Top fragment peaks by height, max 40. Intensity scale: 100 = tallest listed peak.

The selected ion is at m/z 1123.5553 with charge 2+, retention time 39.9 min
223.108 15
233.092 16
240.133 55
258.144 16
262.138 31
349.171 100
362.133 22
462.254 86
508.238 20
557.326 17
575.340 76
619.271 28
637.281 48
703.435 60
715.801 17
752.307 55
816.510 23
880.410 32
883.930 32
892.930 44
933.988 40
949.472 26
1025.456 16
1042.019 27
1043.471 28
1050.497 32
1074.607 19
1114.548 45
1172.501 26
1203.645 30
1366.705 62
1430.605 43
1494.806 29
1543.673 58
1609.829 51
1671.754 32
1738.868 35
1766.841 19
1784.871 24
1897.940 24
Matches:
  YSEKEDKYEEEIKLLSDK, near certain, 99%
Modified residues: none
Calculated mass: 2245.1002 Da
Precursor mass error: -1.8 ppm
Share of listed intensity explained: 100%
Source protein: Tropomyosin alpha-4 chain (TPM4, P67936)
Protein positions: 178-195
Protein's organism: Homo sapiens
Measured neutral mass: 2245.096 Da
Residues whose order the peaks leave open: S2-E3
Labelled peaks:
- 223.108: a2
- 233.092: b2-H2O
- 240.133: internal-EK-H2O
- 258.144: internal-EK
- 262.138: y2
- 349.171: y3
- 362.133: b3-H2O
- 462.254: y4
- 508.238: b4
- 557.326: y5-H2O
- 575.340: y5
- 619.271: b5-H2O
- 637.281: b5
- 703.435: y6
- 715.801: b11²⁺
- 752.307: b6
- 816.510: y7
- 880.410: b7
- 883.930: b14-H2O²⁺
- 892.930: b14²⁺
- 933.988: y15²⁺
- 949.472: b15²⁺
- 1025.456: b8-H2O
- 1042.019: y17²⁺
- 1043.471: b8
- 1050.497: b17²⁺
- 1074.607: y9
- 1114.548: parent-H2O²⁺
- 1172.501: b9
- 1203.645: y10
- 1366.705: y11
- 1430.605: b11
- 1494.806: y12
- 1543.673: b12
- 1609.829: y13
- 1671.754: b13
- 1738.868: y14
- 1766.841: b14-H2O
- 1784.871: b14
- 1897.940: b15

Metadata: Species of origin: Homo sapiens. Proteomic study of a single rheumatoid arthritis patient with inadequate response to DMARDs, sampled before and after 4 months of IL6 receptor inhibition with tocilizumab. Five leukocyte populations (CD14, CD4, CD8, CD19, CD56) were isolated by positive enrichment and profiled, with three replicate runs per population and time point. Sample details: clinical group: rheumatoid arthritis; material: CD56+ NK cells; method: LC-MS/MS Q Exactive. Digest: trypsin. These are HCD spectra.